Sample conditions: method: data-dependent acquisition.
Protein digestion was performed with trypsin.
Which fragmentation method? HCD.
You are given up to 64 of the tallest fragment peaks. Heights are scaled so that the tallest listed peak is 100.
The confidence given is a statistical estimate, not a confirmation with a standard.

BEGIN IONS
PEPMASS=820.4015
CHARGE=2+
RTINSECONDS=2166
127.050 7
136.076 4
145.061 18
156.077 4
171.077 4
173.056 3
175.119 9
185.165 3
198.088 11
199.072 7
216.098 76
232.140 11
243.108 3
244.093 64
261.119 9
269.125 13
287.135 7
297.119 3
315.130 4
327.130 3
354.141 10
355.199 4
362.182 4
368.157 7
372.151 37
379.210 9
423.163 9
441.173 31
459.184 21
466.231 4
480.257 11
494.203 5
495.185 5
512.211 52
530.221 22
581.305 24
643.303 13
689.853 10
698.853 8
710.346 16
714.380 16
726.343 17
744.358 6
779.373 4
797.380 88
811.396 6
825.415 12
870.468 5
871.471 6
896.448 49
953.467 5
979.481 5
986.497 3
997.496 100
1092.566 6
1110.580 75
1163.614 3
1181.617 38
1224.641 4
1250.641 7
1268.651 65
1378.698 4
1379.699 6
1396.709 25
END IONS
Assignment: [+57.0215]-DAQSALTVSETTFGR
Probability correct: 0.75
Next best: D[+57.0215]AQSALTVSETTFGR [0.15]
The peaks do not settle the modification site.
Neutral mass: 1638.788 Da
Peak annotations (best match):
y1	175.119
y2	232.140
y3	379.210
y4	480.257
y5	581.305
y6	710.346
y7	797.380
y8	896.448
y9	997.496
y10	1110.580
y11	1181.617
y12	1268.651
y13	1396.709
y13 2+	698.853
b1	173.056
b2	244.093
b3	372.151
b4	459.184
b5	530.221
b6	643.303
b7	744.358
y3-NH3	362.182
y7-H2O	779.373
y9-H2O	979.481
y10-H2O	1092.566
y11-H2O	1163.614
y12-H2O	1250.641
y13-H2O	1378.698
y13-H2O 2+	689.853
b3-H2O	354.141
b4-H2O	441.173
b5-H2O	512.211
b7-H2O	726.343
b8-H2O	825.415
a1	145.061
a2	216.098
prec-H2O 2+	811.396
int. AQS-H2O	269.125
int. AQS	287.135
y13-H2O 13C	1379.699